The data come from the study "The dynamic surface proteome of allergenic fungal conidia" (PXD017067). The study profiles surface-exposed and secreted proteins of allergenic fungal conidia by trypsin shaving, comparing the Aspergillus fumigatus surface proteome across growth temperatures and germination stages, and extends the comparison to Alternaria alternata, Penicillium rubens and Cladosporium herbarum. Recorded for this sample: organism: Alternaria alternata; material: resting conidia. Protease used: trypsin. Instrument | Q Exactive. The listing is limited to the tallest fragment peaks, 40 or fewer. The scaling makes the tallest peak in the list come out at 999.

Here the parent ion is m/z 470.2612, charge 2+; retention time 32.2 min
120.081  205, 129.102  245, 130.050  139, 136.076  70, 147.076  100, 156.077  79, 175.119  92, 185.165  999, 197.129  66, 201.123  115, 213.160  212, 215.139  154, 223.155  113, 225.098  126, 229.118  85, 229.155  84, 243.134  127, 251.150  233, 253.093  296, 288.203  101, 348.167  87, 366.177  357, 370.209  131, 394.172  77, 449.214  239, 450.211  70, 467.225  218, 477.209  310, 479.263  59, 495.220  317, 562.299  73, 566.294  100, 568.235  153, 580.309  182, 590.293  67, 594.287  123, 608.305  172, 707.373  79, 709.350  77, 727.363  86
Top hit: IVELDHLT
Estimated probability: 45%
Observed mass: 938.508 Da
Peak labels: 185.165: a2 | 366.177: internal-LDH | 495.220: internal-ELDH | 467.225: y4-H2O | 213.160: b2 | 580.309: y5-H2O | 215.139: y2-H2O | 370.209: y3 | 727.363: y6 | 707.373: b6 | 709.350: y6-H2O | 479.263: internal-LDHL